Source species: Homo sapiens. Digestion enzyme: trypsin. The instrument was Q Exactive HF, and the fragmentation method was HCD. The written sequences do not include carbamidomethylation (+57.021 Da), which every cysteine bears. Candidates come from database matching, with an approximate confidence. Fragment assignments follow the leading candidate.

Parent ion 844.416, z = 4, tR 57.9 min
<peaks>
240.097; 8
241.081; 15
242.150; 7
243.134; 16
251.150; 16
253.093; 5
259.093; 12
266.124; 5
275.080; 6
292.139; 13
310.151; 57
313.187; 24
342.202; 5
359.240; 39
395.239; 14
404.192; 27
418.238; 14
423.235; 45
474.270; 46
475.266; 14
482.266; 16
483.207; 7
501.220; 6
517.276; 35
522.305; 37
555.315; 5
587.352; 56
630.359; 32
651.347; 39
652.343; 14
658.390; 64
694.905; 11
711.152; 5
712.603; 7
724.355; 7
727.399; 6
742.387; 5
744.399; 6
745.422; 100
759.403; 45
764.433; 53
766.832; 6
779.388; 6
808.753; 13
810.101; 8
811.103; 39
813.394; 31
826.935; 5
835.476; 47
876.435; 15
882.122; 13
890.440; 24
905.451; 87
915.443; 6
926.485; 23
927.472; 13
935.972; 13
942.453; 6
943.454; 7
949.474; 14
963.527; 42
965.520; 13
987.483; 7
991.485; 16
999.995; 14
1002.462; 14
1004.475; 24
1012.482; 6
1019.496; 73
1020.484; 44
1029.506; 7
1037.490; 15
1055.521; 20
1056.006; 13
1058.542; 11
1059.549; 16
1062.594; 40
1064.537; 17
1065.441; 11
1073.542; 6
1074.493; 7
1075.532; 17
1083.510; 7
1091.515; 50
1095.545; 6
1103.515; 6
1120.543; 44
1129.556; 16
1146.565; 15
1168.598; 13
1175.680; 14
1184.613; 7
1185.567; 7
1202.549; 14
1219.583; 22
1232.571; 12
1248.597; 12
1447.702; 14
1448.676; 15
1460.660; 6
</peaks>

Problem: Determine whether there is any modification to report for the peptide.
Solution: None.

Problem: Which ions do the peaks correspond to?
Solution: {"y3+ +AIR": 359.240, "y4+ +D": 474.270, "y5+ +L": 587.352, "y6+ +A": 658.390, "y7+ +S": 745.422, "y8+ +C": 905.451, "y9+ +N": 1019.496, "y10+ +T": 1120.543, "y11+ +Q": 1248.597, "b3+ +ATH": 310.151, "b4+ +L": 423.235, "b5+ +V": 522.305, "b6+ +E": 651.347, "b7+ +L": 764.433, "b8+ +A": 835.476, "b8++": 418.238, "b9+ +Q": 963.527, "b9++": 482.266, "b10+ +V": 1062.594, "b11+ +L": 1175.680, "b16++": 949.474, "b17++ +T": 999.995, "y9-NH3+": 1002.462, "y10-NH3+": 1103.515, "b3-H2O+": 292.139, "b17-NH3++": 991.485, "a4+": 395.239, "internal EL": 243.134, "internal HL": 251.150, "internal HD": 253.093, "internal NC": 275.080, "internal LAQ": 313.187, "internal LVE": 342.202}

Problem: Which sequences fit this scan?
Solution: ATHLVELAQVLCYHDFTQQTNCSALDAIR
Est. probability: 0.99